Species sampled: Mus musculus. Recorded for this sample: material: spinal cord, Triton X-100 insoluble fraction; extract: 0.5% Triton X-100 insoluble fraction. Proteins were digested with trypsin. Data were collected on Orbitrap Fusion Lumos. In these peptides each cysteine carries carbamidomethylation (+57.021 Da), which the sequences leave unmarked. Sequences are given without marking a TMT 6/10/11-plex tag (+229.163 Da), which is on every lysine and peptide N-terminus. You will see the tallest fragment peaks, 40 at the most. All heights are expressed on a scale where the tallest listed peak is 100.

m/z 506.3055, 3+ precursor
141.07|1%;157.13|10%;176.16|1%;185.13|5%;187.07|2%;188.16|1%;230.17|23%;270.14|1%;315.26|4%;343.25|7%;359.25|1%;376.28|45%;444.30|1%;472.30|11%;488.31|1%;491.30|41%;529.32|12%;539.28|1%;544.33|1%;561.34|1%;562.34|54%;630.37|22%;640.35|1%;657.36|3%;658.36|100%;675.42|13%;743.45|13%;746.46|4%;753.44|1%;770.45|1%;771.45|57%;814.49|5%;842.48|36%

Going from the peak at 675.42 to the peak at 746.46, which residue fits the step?
A residue mass of 71.04, that of alanine (A), matches the observed gap of 71.04.

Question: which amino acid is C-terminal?
Lysine (K).

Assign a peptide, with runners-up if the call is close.
1. LEGELALADK	near certain

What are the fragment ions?
157.13 internal LA-CO; 185.13 internal LA; 187.07 internal EG; 230.17 whole tag; 315.26 a1; 343.25 b1; 359.25 y1-NH3; 376.28 y1; 444.30 a2; 472.30 b2; 491.30 y2; 529.32 b3; 544.33 y3-H2O; 562.34 y3; 630.37 a4; 640.35 b4-H2O; 658.36 b4; 675.42 y4; 743.45 a5; 746.46 y5; 753.44 b5-H2O; 771.45 b5; 814.49 a6; 842.48 b6

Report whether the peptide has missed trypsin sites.
It has none.